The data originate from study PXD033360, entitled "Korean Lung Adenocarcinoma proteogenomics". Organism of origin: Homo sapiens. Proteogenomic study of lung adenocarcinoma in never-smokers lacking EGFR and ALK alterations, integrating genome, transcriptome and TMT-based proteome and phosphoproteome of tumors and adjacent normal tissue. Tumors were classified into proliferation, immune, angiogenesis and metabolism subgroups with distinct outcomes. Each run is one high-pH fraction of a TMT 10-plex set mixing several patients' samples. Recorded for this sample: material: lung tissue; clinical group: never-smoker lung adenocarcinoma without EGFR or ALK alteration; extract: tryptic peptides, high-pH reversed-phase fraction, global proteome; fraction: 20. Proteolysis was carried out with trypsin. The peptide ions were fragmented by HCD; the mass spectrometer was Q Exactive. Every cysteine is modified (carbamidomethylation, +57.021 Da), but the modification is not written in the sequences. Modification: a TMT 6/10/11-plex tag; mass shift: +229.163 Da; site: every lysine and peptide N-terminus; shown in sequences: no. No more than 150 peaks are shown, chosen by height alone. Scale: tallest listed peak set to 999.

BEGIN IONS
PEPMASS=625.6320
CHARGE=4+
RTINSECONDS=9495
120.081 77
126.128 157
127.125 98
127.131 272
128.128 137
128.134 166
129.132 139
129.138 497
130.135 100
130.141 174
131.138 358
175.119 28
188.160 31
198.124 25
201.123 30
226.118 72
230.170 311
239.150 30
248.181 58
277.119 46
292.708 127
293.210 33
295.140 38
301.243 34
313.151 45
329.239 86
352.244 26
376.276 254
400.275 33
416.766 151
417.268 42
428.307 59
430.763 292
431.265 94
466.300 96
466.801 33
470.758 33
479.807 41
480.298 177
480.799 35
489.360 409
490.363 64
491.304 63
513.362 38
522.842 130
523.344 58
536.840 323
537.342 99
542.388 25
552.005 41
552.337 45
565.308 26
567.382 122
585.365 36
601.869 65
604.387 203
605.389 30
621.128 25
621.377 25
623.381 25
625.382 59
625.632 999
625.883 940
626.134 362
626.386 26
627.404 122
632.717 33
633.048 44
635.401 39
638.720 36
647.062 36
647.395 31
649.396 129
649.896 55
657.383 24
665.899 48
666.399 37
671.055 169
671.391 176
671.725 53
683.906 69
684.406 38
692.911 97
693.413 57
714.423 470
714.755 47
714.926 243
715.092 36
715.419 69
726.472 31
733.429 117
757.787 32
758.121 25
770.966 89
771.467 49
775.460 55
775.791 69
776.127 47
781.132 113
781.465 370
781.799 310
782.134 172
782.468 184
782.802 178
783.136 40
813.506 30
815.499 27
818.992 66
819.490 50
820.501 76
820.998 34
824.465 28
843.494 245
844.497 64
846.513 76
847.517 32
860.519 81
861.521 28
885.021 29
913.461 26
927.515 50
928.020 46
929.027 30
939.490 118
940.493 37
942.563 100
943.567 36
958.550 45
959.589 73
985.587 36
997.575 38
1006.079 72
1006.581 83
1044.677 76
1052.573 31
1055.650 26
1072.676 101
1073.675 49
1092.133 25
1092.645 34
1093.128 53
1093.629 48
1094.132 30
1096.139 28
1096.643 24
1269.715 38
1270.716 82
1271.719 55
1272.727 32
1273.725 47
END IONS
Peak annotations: 376.276 y1 +K | 489.360 y2 +L | 604.387 y3 +D | 733.429 y4 +E | 846.513 y5 +L | 601.869 y8^2+ +SIR | 665.899 y9^2+ +Q | 714.423 y10^2+ +P | 770.966 y11^2+ +I | 820.501 y12^2+ +V | 885.021 y13^2+ +E | 958.550 y14^2+ +F | 329.239 b1 +V | 428.307 b2 +V | 292.708 b3^2+ +R | 860.519 b5 +FE | 430.763 b5^2+ | 959.589 b6 +V | 480.298 b6^2+ | 1072.676 b7 +I | 536.840 b7^2+ | 585.365 b8^2+ +P | 649.396 b9^2+ +Q | 692.911 b10^2+ +S | 552.005 b12^3+ +IR | 632.717 b14^3+ +LE | 1006.079 b15^2+ +D | 671.055 b15^3+ | 715.419 y4-H2O | 985.587 y6-NH3 | 657.383 y9-NH3^2+ | 567.382 b3-NH3 | 843.494 b5-NH3 | 942.563 b6-NH3 | 1055.650 b7-NH3 | 683.906 b10-H2O^2+ | 818.992 b12-NH3^2+ | 997.575 b15-NH3^2+ | 301.243 a1 | 1044.677 a7 | 621.128 precursor-H2O^4+ | 621.377 precursor-NH3^4+ | 625.632 precursor^4+ | 198.124 PQ-CO internal | 201.123 SI internal | 226.118 PQ internal | 277.119 FE internal | 295.140 PQS-H2O internal | 313.151 PQS internal | 120.081 F immonium | 230.170 intact tag | 126.128 reporter ion | 127.125 reporter ion | 127.131 reporter ion | 128.128 reporter ion | 128.134 reporter ion | 129.132 reporter ion | 129.138 reporter ion | 130.135 reporter ion | 130.141 reporter ion | 131.138 reporter ion | 293.210 b3^2+ M+1 | 431.265 b5^2+ M+1 | 480.799 b6^2+ M+1 | 490.363 y2 M+1 | 537.342 b7^2+ M+1 | 552.337 b12^3+ M+1 | 605.389 y3 M+1 | 625.883 precursor^4+ M+1 | 626.134 precursor^4+ M+2 | 626.386 precursor^4+ M+3 | 633.048 b14^3+ M+1 | 649.896 b9^2+ M+1 | 666.399 y9^2+ M+1 | 671.391 b15^3+ M+1 | 671.725 b15^3+ M+2 | 684.406 b10-H2O^2+ M+1 | 693.413 b10^2+ M+1 | 714.926 y10^2+ M+1 | 771.467 y11^2+ M+1 | 819.490 b12-NH3^2+ M+1 | 820.998 y12^2+ M+1 | 844.497 b5-NH3 M+1 | 847.517 y5 M+1 | 861.521 b5 M+1 | 943.567 b6-NH3 M+1 | 1006.581 b15^2+ M+1 | 1073.675 b7 M+1
Best candidate: VVRFEVIPQSIRLEDLK
Probability: 0.99
Modified residues: only the fixed ones | Chemical formula: C109[13C]8H197N27[15N]2O30 | Calculated monoisotopic mass: 2498.4990 Da | Precursor mass error: -0.1 ppm | Cleavages seen: 15 of 16 | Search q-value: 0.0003 | Source protein: Transmembrane 9 superfamily member 4 (TM9SF4, Q92544) | Measured neutral mass: 2498.499 Da